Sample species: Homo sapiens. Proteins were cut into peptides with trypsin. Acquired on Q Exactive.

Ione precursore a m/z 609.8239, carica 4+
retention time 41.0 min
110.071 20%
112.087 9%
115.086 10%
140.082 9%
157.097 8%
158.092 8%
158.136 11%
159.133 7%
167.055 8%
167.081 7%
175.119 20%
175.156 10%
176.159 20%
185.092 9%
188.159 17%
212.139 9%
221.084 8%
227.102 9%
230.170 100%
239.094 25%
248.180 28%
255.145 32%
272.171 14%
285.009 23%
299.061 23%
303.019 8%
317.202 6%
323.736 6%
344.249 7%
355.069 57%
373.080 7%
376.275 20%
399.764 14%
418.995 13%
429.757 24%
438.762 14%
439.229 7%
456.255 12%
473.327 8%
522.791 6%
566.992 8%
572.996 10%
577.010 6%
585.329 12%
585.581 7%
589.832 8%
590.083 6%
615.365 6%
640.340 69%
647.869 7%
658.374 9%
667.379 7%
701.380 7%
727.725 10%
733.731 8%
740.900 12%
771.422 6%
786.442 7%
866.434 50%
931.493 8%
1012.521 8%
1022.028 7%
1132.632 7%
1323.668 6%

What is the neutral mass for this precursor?
2435.266 Da, the result of (m/z minus 1.00728) times 4.

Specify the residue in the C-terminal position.
That is arginine (R).

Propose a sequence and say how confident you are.
- [TMT6plex]-SK[TMT6plex]S[Phospho]DGEAK[TMT6plex]PEPSPSPR (0.85)
- [TMT6plex]-S[Phospho]K[TMT6plex]SDGEAK[TMT6plex]PEPSPSPR (0.15)
Localization is not certain.

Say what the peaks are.
230.170 -> tag ion; 640.340 -> y6; 866.434 -> y8; 255.145 -> y2-NH3; 429.757 -> b4-H3PO4²⁺; 175.119 -> y1; 272.171 -> y2; 456.255 -> y4; 740.900 -> y12²⁺; 585.329 -> prec-H3PO4⁴⁺; 112.087 -> R-NH3 immonium; 158.092 -> y1-NH3; 647.869 -> y10²⁺; 585.581 -> prec-H3PO4⁴⁺ isotope; 439.229 -> y4-NH3; 522.791 -> b6-H3PO4²⁺; 615.365 -> internal GEAK[TMT6plex]; 317.202 -> b1